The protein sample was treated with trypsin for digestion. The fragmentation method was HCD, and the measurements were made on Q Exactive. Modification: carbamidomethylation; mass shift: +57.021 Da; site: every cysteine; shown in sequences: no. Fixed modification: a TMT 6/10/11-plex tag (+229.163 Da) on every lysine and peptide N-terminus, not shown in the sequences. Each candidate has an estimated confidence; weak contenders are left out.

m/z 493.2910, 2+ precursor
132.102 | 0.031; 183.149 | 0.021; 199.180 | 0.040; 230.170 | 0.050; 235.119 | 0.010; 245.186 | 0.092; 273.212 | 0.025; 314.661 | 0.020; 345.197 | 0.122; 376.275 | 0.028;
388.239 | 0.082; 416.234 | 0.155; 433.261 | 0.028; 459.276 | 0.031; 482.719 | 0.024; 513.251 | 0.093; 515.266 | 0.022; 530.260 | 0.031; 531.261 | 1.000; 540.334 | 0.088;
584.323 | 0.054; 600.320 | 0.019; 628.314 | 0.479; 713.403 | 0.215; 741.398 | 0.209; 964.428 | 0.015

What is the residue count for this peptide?
7 residues long.

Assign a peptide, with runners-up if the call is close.
DADPILI, 0.99

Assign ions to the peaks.
132.10 → y1
245.19 → y2
345.20 → b1
416.23 → b2
531.26 → b3
628.31 → b4
741.40 → b5
513.25 → b3-H2O
388.24 → a2
600.32 → a4
713.40 → a5
230.17 → tag ion

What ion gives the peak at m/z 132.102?
m/z 132.102 represents y1, namely the last residue (I), charge 1+.

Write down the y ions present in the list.
y1 and y2.